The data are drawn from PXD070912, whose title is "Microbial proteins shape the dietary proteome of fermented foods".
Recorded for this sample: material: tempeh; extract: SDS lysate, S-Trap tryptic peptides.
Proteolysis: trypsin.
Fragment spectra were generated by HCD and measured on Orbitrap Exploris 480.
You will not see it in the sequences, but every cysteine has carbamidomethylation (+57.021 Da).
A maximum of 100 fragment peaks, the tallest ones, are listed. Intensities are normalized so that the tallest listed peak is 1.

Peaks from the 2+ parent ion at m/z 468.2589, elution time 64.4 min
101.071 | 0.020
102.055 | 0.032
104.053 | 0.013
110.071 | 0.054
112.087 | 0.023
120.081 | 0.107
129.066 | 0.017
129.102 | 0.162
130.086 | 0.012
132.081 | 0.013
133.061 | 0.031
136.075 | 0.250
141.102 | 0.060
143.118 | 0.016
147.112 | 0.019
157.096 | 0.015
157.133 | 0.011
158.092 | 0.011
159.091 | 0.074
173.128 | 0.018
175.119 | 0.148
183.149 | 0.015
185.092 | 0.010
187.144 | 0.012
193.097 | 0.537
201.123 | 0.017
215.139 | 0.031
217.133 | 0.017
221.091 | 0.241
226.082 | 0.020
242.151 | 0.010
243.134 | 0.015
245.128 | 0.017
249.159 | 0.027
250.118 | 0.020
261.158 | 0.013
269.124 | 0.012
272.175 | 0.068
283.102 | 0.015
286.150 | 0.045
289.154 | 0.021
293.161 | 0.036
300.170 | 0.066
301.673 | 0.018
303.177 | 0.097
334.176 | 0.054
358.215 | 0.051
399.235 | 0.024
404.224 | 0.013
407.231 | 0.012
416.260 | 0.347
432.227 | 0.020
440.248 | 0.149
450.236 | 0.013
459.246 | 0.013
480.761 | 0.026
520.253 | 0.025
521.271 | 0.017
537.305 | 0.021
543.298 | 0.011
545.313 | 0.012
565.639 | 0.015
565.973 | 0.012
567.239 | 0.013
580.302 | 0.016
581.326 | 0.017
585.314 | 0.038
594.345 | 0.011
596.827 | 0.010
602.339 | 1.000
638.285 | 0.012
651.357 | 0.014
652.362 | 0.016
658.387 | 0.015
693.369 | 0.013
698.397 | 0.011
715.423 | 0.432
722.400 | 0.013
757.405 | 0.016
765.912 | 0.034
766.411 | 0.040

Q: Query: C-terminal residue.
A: Arginine, R.

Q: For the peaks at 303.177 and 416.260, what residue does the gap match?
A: The step is 113.083; leucine or isoleucine (L/I) has residue mass 113.084 and matches it.

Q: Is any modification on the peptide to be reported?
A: No, none to report.

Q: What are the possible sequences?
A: {"GYIWIQR": "98%"}

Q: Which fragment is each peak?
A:
101.071,Imm-Q
112.087,Imm-R-NH3
136.075,Imm-Y
158.092,y1-NH3
159.091,Imm-W
175.119,y1
193.097,a2
221.091,b2
242.151,IQ internal
272.175,IW-CO internal
286.150,y2-NH3
293.161,y4-NH3^2+
300.170,IW internal
301.673,y4^2+
303.177,y2
334.176,b3
358.215,y5^2+
399.235,y3-NH3
416.260,y3
520.253,b4
585.314,y4-NH3
602.339,y4
698.397,y5-NH3
715.423,y5